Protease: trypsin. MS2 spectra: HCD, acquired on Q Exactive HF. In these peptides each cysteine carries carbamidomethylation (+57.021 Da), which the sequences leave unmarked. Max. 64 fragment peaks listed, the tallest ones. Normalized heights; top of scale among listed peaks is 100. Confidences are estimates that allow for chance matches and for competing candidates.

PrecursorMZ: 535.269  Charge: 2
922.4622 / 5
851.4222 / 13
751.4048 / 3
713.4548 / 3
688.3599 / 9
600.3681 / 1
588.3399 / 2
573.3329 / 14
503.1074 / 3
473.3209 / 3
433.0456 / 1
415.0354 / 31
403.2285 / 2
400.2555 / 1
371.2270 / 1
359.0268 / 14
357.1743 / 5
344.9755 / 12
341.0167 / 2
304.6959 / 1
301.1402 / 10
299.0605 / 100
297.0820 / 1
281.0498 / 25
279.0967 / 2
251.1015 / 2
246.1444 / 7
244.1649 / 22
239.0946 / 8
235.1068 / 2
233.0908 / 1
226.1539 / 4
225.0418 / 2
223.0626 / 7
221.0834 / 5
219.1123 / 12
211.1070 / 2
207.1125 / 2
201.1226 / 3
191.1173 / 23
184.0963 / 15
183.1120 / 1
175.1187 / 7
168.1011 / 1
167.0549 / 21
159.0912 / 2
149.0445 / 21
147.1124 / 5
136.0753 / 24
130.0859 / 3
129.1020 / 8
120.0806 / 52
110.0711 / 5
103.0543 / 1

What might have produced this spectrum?
FAYDGLK[+100.0160]R 99%

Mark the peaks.
* 120.0806 = immonium F
* 136.0753 = immonium Y
* 191.1173 = a2
* 573.3329 = y4
* 851.4222 = y6
* 219.1123 = b2
* 688.3599 = y5
* 175.1187 = y1
* 922.4622 = y7
* 403.2285 = y2

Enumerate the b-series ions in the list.
b2.